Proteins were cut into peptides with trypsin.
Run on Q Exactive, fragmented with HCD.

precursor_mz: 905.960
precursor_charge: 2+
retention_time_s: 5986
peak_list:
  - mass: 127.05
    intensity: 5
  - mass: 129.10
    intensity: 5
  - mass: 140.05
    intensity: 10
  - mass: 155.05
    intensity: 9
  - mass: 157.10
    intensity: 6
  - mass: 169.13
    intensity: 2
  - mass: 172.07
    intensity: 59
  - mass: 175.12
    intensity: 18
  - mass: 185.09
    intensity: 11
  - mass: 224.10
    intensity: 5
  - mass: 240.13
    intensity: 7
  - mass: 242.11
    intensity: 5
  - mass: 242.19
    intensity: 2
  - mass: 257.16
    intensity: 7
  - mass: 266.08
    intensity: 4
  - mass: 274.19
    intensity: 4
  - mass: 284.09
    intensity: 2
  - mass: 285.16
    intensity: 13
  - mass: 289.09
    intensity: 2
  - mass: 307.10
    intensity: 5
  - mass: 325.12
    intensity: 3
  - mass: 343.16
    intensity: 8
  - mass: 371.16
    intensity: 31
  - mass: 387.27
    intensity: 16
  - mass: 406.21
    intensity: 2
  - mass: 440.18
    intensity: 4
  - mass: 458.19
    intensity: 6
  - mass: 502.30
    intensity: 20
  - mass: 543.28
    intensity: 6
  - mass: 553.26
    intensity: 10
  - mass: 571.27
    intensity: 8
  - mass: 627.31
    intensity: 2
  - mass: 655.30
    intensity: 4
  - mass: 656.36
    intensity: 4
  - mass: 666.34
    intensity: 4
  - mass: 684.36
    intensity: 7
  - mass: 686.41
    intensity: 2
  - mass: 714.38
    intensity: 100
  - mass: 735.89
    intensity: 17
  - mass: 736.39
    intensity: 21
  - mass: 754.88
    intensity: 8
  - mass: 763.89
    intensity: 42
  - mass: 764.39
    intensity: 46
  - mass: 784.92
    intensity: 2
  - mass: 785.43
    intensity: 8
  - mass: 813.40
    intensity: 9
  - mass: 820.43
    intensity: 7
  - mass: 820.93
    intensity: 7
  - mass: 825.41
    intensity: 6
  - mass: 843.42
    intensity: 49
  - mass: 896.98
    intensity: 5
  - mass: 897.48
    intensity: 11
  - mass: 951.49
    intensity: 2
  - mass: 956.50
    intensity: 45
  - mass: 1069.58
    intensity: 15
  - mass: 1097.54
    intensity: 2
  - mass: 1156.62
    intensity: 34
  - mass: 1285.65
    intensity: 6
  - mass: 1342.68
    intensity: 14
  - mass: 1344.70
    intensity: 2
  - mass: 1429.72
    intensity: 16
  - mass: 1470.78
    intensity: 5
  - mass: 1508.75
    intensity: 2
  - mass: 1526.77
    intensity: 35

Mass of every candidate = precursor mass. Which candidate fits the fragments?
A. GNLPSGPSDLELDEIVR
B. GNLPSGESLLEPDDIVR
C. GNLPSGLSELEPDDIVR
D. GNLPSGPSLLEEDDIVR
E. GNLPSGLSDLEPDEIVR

B
Count of matched b and y ions: 11 for A, 19 for B, 17 for C, 12 for D and 12 for E.

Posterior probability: 99%
Identified fragments: 175.12 is y1+ +R; 274.19 is y2+ +V; 387.27 is y3+ +I; 502.30 is y4+ +D; 714.38 is y6+ +PD; 843.42 is y7+ +E; 956.50 is y8+ +L; 1069.58 is y9+ +L; 1156.62 is y10+ +S; 1285.65 is y11+ +E; 1342.68 is y12+ +G; 1429.72 is y13+ +S; 1526.77 is y14+ +P; 763.89 is y14++; 820.43 is y15++ +L; 172.07 is b2+ +GN; 285.16 is b3+ +L; 655.30 is b7+; 1097.54 is b11+; 825.41 is y7-H2O+; 1508.75 is y14-H2O+; 754.88 is y14-H2O++; 155.05 is b2-NH3+; 951.49 is b10-NH3+; 257.16 is a3+; 627.31 is a7+; 157.10 is int PS-CO; 185.09 is int PS; 224.10 is int PSG-H2O; 242.11 is int PSG; 371.16 is int PSGE; 458.19 is int PSGES; 571.27 is int PSGESL; 764.39 is y14++ 13C; 820.93 is y15++ 13C